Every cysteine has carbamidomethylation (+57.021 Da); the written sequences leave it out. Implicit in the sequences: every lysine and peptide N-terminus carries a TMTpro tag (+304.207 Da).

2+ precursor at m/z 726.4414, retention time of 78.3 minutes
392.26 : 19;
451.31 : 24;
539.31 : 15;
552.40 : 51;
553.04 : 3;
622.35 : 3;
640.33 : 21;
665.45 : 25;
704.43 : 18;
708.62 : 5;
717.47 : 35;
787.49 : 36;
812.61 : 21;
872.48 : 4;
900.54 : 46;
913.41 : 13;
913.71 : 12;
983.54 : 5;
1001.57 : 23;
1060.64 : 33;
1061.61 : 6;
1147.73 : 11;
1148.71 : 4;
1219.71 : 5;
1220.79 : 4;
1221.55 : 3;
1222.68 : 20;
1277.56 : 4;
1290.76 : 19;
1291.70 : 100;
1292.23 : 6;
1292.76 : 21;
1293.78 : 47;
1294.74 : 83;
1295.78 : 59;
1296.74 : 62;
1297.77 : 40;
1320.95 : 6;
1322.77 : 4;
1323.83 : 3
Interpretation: SFTFITK
Reliability: very strong
Mods: only the fixed ones | Monoisotopic mass: 1450.8681 Da | Share of listed intensity explained: 41% | Backbone bonds with an ion: 6 of 6 | From protein: Large ribosomal subunit protein uL11 (rplK, A0A291QE01) | Precursor neutral mass: 1450.868 Da | Order not fixed by the main ion series: none
Assignments:
m/z 392.26: b1
m/z 451.31: y1
m/z 539.31: b2
m/z 552.40: y2
m/z 622.35: b3-H2O
m/z 640.33: b3
m/z 665.45: y3
m/z 717.47: parent-H2O^2+
m/z 787.49: b4
m/z 812.61: y4
m/z 872.48: a5
m/z 900.54: b5
m/z 913.41: y5
m/z 983.54: b6-H2O
m/z 1001.57: b6
m/z 1060.64: y6
m/z 1061.61: y6 isotope

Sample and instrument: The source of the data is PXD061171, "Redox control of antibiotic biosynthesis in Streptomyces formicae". Sampled organism(s): Streptomyces formicae. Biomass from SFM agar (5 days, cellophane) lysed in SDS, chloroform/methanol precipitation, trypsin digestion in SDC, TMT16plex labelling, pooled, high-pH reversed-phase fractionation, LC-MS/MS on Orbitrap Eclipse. Sample details: material: whole-cell biomass; medium: SFM agar; time: 5 days growth. Digestion was done with trypsin. Acquired on Orbitrap Eclipse with CID. Fragment masses are of low resolution, good to about 0.5 m/z.